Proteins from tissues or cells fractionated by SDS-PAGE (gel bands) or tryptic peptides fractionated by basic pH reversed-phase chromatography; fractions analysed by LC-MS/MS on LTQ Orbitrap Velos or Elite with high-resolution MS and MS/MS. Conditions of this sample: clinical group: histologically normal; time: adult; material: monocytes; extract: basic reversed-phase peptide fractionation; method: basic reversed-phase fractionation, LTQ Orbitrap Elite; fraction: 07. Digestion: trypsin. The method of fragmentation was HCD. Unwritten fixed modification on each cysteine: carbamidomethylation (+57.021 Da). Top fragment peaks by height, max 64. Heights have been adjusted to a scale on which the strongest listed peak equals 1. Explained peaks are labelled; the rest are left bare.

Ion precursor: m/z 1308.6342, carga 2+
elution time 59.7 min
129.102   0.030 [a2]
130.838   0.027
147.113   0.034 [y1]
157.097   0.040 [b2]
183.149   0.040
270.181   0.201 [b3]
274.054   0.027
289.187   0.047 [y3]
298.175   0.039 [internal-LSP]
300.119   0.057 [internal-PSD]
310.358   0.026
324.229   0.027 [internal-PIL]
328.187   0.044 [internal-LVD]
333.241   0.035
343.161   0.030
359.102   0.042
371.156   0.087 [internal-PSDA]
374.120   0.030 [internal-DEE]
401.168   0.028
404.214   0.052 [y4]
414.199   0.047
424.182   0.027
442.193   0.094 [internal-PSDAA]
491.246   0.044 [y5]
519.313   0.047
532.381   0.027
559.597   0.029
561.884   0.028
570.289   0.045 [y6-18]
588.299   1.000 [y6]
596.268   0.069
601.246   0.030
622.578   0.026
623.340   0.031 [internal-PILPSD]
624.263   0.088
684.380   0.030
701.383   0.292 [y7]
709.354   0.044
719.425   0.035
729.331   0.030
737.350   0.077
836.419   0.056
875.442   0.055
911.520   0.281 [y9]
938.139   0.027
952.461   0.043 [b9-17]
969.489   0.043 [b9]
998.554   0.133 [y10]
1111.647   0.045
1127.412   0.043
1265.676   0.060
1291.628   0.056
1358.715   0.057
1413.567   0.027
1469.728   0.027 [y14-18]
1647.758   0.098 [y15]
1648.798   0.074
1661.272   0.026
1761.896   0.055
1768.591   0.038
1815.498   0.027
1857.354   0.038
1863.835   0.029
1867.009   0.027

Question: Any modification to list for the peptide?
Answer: No.

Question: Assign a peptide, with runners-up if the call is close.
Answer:
1. GVLVDEENICESCLSPILPSDAAK	0.99

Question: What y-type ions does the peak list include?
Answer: y1, y3, y4, y5, y6, y7, y9, y10 and y15.

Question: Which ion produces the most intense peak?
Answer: The peak at m/z 588.299 comes from y6, that is, the last 6 residues (PSDAAK), charge 1+.

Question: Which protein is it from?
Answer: Vacuolar protein sorting-associated protein 41 homolog (VPS41, P49754), residues 782 to 805.